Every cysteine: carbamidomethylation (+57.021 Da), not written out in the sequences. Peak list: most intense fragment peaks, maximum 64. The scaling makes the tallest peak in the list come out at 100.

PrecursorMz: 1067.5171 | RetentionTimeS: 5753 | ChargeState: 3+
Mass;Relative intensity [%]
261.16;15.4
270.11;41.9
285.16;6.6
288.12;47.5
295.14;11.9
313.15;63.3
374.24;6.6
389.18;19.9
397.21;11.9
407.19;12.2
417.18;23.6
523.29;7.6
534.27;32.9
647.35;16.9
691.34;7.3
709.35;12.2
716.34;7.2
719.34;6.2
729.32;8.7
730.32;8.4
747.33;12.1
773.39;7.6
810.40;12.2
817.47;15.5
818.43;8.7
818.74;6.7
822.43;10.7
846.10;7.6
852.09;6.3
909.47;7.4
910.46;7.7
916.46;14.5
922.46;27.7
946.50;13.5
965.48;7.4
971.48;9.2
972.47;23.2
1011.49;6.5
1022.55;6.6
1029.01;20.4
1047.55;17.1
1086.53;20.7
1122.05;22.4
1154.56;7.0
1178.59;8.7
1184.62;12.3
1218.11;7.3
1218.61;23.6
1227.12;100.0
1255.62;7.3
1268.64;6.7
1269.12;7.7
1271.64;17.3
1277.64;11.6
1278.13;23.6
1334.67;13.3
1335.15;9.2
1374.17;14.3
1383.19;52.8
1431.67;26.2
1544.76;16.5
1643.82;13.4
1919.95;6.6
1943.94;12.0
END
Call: AESFPNTPLADLGQDVICSHTEGLICLNK picked at isotope +1 [90%]
PTMs: only the fixed ones
Calculated mass: 3198.5325 Da
Bonds covered: 22 of 28
Order not fixed by the main ion series: A1-S3, G13-D15, G23-L24, N28-K29
Fragment ions: 261.16 (y2); 374.24 (y3); 534.27 (y4); 647.35 (y5); 817.47 (y7); 946.50 (y8); 1047.55 (y9); 1184.62 (y10); 1271.64 (y11); 1431.67 (y12); 716.34 (y12^2); 1544.76 (y13); 1643.82 (y14); 822.43 (y14^2); 1943.94 (y17); 972.47 (y17^2); 1029.01 (y18^2); 1086.53 (y19^2); 1122.05 (y20^2); 1178.59 (y21^2); 1227.12 (y22^2); 1277.64 (y23^2); 1334.67 (y24^2); 1383.19 (y25^2); 971.48 (y26^3); 288.12 (b3); 747.33 (b7); 1218.11 (y22-H2O^2); 1218.61 (y22-NH3^2); 1268.64 (y23-H2O^2); 1269.12 (y23-NH3^2); 1374.17 (y25-H2O^2); 270.11 (b3-H2O); 417.18 (b4-H2O); 729.32 (b7-H2O); 730.32 (b7-NH3); 1011.49 (b10-NH3); 719.34 (a7); 295.14 (internal-PNT-H2O); 313.15 (internal-PNT); 397.21 (internal-PLAD); 523.29 (internal-PNTPL); 1278.13 (y23^2 iso1)

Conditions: Derived from Homo sapiens. Enzymatic digestion was performed using trypsin. Fragmentation used: HCD.